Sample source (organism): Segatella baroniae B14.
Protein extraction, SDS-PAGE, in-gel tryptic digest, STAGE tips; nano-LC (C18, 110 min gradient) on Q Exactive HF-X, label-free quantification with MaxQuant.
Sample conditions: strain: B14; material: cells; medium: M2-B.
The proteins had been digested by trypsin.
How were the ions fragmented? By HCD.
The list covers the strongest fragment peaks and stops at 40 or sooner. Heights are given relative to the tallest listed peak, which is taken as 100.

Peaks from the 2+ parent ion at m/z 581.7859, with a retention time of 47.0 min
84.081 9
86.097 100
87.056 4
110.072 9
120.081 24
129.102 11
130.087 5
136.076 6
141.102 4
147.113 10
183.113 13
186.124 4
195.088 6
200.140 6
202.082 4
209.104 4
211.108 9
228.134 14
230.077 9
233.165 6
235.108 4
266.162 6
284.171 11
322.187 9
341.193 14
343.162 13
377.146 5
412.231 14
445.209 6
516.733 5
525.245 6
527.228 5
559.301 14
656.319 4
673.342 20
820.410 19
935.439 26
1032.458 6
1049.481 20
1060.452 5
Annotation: 147.113 -> y(1) +K, 284.171 -> y(2) +H, 341.193 -> y(3) +G, 412.231 -> y(4) +A, 559.301 -> y(5) +F, 673.342 -> y(6) +N, 820.410 -> y(7) +F, 935.439 -> y(8) +D, 1049.481 -> y(9) +N, 525.245 -> y(9)++, 228.134 -> b(2) +IN, 343.162 -> b(3) +D, 129.102 -> y(1)-H2O, 130.087 -> y(1)-NH3, 266.162 -> y(2)-H2O, 656.319 -> y(6)-NH3, 1032.458 -> y(9)-NH3, 516.733 -> y(9)-NH3++, 211.108 -> b(2)-NH3, 200.140 -> a(2), 195.088 -> internal GH, 202.082 -> internal ND-CO, 230.077 -> internal ND, 377.146 -> internal NDF, 84.081 -> immonium K-NH3, 86.097 -> immonium L/I, 87.056 -> immonium N, 110.072 -> immonium H, 120.081 -> immonium F
Best hit: INDFNFAGHK 99%
Mods: none
Chemical formula: C53H75N15O15
Monoisotopic mass: 1161.5567 Da
Error: +0.5 ppm
Species: Segatella baroniae
Order not shown by the fragments: none